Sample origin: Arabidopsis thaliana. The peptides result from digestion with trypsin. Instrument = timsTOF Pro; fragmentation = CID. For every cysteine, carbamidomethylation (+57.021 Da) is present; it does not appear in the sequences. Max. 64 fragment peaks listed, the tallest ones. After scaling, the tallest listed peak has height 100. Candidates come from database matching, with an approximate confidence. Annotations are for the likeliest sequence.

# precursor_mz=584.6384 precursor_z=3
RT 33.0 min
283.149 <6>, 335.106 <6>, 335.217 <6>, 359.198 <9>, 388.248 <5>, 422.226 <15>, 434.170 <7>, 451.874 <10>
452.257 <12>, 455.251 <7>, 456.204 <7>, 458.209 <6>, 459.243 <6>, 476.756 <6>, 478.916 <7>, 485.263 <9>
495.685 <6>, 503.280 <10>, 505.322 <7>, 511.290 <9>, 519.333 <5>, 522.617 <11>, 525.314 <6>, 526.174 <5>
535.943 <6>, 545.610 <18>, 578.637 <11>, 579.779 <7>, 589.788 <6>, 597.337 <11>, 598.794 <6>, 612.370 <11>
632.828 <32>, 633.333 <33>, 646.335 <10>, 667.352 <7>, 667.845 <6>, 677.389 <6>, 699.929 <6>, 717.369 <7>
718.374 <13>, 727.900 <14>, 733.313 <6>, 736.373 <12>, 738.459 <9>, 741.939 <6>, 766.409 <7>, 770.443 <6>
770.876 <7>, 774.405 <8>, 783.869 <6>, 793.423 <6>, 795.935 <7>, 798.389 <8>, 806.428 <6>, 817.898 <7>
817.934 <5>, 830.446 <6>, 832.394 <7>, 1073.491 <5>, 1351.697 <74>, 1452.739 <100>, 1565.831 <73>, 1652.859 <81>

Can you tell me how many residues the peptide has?
Length: 16 residues.

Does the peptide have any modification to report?
No modification to report.

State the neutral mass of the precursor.
1750.893 Da, the result of (m/z minus 1.00728) times 3.

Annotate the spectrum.
388.25 → y3
503.28 → y4
717.37 → y6
832.39 → y7
632.83 → y11++
1351.70 → y12
1452.74 → y13
1565.83 → y14
522.62 → y14+++
1652.86 → y15
485.26 → y4-H2O
667.35 → y12-H2O++
667.85 → y12-NH3++
718.37 → y13-NH3++
774.41 → y14-H2O++
817.93 → y15-H2O++
578.64 → precursor-H2O+++
633.33 → y11++ iso1

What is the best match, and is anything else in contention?
VSLTSPVHVDVDDGRR
Estimated confidence: 0.99